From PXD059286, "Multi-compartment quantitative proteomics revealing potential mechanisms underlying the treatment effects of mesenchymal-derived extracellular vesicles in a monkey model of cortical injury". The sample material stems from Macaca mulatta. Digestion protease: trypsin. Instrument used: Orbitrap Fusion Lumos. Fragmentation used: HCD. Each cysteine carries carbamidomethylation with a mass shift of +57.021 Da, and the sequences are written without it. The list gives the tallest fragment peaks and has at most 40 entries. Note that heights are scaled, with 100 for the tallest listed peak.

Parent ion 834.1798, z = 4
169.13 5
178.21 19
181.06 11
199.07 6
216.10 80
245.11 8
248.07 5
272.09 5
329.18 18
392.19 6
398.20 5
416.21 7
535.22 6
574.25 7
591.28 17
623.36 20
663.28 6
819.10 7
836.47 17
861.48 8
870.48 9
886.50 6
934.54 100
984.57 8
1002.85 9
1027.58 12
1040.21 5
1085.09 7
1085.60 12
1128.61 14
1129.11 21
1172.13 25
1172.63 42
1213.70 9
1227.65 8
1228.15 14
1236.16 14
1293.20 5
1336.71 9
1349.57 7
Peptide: SQISSCSLQSSDSVPVGLCKGSLIRKPWEK - fairly high
Elemental formula: C142H237N41O47S2 | Monoisotopic mass: 3332.6857 Da | Precursor error: +1.3 ppm | Intensity explained: 76% | Bonds covered: 12 of 29 | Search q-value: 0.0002 | Residues the ladder does not order: S1-Q2, S5-C6, S7-L8, S13-V14, P15-V16, G17-K20, G21-K30
Labelled peaks:
934.54 y16²⁺
216.10 b2
1172.63 y21²⁺ iso1
1172.13 y21²⁺
1129.11 y20²⁺ iso1
623.36 y16³⁺
329.18 b3
836.47 y14²⁺
1236.16 y22²⁺
1128.61 y20²⁺
1228.15 y22-NH3²⁺ iso1
1027.58 y18²⁺
1085.60 y19²⁺ iso1
1213.70 y10
1227.65 y22-NH3²⁺
1085.09 y19²⁺
1349.57 b13-H2O
416.21 b4
199.07 b2-NH3
663.28 b6
248.07 SC internal
1040.21 y28³⁺
398.20 b4-H2O